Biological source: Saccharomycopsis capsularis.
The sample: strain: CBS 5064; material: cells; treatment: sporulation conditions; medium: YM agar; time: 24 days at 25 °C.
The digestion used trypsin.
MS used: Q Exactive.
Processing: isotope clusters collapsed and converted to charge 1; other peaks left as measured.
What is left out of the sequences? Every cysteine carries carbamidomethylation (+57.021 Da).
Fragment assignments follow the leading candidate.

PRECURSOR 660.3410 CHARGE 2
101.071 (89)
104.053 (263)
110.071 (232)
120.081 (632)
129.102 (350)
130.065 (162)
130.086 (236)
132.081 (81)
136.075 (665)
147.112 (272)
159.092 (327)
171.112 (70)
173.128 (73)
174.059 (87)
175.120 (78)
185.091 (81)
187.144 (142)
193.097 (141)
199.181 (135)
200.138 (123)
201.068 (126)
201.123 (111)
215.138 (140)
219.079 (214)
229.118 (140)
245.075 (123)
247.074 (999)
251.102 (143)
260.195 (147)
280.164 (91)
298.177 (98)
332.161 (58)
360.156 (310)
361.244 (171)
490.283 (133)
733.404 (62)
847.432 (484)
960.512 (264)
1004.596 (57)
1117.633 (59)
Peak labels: 104.053 is immonium M | 129.102 is y1-18 | 130.086 is y1-17 | 147.112 is y1 | 187.144 is internal TL-28 | 201.123 is internal DL-28 | 215.138 is internal TL | 219.079 is a2 | 229.118 is internal DL | 245.075 is internal DE | 247.074 is b2 | 260.195 is y2 | 332.161 is a3 | 360.156 is b3 | 361.244 is y3 | 490.283 is y4 | 847.432 is y7 | 960.512 is y8
Ranking: {"MDLLDEIETLK": "secure"}
Chemical formula: C57H98N12O21S; Theoretical neutral mass: 1318.6690 Da; Share of listed intensity explained: 56%; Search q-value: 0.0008; From protein: Uncharacterized protein (DASC09_007110, A0AAV5QFE6); Location: 243-253; Precursor neutral mass: 1318.667 Da; Order taken from the database: M1-D2, D5-I7